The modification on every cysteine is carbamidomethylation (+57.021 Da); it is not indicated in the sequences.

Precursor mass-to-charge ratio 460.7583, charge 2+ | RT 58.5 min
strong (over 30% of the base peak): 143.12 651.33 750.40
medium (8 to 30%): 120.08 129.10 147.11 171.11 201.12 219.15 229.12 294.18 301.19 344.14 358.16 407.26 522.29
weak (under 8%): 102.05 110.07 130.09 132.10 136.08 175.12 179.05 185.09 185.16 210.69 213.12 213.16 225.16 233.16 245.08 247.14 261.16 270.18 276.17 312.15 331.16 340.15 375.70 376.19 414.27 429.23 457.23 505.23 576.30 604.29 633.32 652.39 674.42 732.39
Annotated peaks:
102.05  imm E
120.08  imm F
129.10  y1-H2O
130.09  y1-NH3
143.12  a2
147.11  y1
171.11  b2
185.16  internal-LV-CO
201.12  internal-VE-CO
213.16  internal-LV
229.12  internal-VE
233.16  internal-LF-CO
245.08  internal-ED
261.16  internal-LF
270.18  b3
276.17  y2-H2O
294.18  y2
340.15  internal-EDL-H2O
344.14  internal-VED
358.16  internal-EDL
375.70  y6++
376.19  internal-DLF
407.26  y3
457.23  internal-LVED
505.23  internal-EDLF
522.29  y4
633.32  y5-H2O
651.33  y5
732.39  y6-H2O
750.40  y6
Hits: {"GLVEDLFK": "high"}
Elemental formula: C43H69N9O13 | Precursor mass error: +0.6 ppm | Share of listed intensity explained: 88% | Bonds covered: 6 of 7 | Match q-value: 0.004 | Observed mass: 919.502 Da | Peptide ends: one end was not made by the enzyme

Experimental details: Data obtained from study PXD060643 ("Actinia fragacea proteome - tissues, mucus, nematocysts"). Species of origin: Actinia fragacea. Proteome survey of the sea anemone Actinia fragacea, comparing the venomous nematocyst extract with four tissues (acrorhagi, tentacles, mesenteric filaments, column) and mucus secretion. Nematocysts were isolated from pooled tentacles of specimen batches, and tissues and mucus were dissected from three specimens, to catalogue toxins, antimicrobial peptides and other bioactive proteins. Sample conditions: extract: SDT buffer protein extract, trypsin digest. Proteolysis: trypsin. What were the spectra measured on? Q Exactive HF.